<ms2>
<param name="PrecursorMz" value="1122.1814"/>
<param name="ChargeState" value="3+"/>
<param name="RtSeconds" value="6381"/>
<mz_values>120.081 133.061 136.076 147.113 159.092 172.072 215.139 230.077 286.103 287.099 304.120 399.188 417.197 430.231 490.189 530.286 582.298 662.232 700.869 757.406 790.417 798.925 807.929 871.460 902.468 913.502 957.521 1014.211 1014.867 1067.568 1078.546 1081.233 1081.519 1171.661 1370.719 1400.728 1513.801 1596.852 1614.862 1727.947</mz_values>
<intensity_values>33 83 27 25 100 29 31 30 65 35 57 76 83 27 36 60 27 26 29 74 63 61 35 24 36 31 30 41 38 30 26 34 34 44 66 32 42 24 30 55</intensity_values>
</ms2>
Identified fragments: y1 at 133.06, y3 at 304.12, y5 at 490.19, y7 at 662.23, b4 at 417.20, b5 at 530.29, b8 at 902.47, b10 at 1171.66, b12 at 1400.73, b12²⁺ at 700.87, b13 at 1513.80, b13²⁺ at 757.41, b14 at 1614.86, b14²⁺ at 807.93, b15 at 1727.95, b16²⁺ at 957.52, y2-NH3 at 230.08, y3-NH3 at 287.10, b3-H2O at 286.10, b4-H2O at 399.19, b14-H2O at 1596.85, b14-H2O²⁺ at 798.93, int. GN at 172.07, int. TL at 215.14, W immonium at 159.09
Proposed peptide: DSTLIMQLLRDNLTLWTSDQQDDDGGEGNN
Estimated confidence: fairly confident
Calculated monoisotopic mass: 3363.5161 Da; Precursor mass error: +1.9 ppm; Backbone bonds with an ion: 13 of 29; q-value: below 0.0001; Protein match: 14-3-3 protein gamma (Ywhag, P61982); Protein positions: 218-247; Species: Mus musculus; Residues whose order the peaks leave open: D1-L4, M6-L8, L9-R10, D11-N12, T17-D23, D24-G25, G26-E27, G28-N29

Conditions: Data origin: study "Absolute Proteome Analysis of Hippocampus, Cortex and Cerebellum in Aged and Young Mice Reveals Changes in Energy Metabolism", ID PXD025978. The biological source of the sample is Mus musculus. Sample conditions: strain: C57BL/10J; extract: SDS lysate, MED FASP LysC and trypsin digest. Proteolysis: trypsin. Instrument = Q Exactive HF; fragmentation = HCD.